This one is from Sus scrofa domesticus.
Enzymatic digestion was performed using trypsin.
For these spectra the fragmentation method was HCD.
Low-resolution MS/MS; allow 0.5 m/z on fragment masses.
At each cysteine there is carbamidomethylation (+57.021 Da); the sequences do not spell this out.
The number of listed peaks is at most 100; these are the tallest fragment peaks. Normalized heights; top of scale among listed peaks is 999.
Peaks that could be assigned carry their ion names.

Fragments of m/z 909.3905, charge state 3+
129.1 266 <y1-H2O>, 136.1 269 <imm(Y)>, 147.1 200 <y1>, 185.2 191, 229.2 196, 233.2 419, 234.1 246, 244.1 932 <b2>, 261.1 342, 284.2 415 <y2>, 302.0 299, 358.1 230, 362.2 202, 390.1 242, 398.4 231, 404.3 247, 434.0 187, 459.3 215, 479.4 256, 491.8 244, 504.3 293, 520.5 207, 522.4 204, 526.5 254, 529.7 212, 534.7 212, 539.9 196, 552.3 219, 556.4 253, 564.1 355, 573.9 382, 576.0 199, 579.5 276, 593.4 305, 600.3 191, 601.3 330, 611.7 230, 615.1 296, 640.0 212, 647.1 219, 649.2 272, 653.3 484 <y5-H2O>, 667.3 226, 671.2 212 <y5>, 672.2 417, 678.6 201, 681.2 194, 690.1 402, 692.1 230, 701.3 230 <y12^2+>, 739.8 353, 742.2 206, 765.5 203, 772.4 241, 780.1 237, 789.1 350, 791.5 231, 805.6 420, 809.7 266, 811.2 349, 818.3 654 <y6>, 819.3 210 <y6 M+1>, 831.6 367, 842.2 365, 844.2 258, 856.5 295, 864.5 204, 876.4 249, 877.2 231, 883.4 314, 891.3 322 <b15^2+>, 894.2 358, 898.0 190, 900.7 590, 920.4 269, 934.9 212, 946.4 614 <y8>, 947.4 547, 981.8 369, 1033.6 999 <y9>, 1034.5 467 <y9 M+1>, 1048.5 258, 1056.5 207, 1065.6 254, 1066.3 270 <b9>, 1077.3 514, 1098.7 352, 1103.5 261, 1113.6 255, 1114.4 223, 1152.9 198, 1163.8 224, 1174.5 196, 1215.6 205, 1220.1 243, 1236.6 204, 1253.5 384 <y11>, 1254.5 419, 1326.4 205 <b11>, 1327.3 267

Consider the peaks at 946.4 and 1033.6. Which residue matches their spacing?
gap=87.2; residue=serine (S); residue mass=87.0

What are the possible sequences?
  DKCACSSQEPYFGYSGAFNCLHK (confident)

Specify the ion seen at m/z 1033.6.
m/z: 1033.6 | Ion: y9 | Description: the last 9 residues (SGAFNCLHK), charge 1+